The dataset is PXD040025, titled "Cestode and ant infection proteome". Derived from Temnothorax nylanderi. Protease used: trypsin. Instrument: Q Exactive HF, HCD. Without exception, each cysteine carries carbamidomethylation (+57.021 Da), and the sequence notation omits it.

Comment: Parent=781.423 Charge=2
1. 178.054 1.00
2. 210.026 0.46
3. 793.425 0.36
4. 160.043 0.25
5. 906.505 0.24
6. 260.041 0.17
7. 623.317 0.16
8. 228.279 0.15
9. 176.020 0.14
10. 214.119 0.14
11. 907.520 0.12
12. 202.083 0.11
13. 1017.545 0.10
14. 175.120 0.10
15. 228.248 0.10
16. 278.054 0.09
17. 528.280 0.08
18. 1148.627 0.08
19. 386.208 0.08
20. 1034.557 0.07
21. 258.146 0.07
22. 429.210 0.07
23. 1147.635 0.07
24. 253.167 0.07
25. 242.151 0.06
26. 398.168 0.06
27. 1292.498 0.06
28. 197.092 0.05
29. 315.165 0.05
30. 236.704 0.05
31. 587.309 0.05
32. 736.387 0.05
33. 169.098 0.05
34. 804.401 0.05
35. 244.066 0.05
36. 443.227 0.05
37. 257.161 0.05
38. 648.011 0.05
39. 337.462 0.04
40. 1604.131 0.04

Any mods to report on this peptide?
No, nothing to report.

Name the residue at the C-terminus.
Lysine [K].

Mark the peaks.
623.317 y5, 736.387 y6 +L, 793.425 y7 +G, 906.505 y8 +I, 1034.557 y9 +Q, 1147.635 y10 +L, 214.119 b2 +VN, 528.280 b5 +SNL, 257.161 y2-H2O, 258.146 y2-NH3, 386.208 y3-NH3, 1017.545 y9-NH3, 197.092 b2-NH3, 398.168 b4-NH3, 315.165 internal SNL, 429.210 internal NSNL, 443.227 internal SNLQ

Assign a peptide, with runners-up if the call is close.
VNSNLQIGLGYQQK
Match probability: 0.99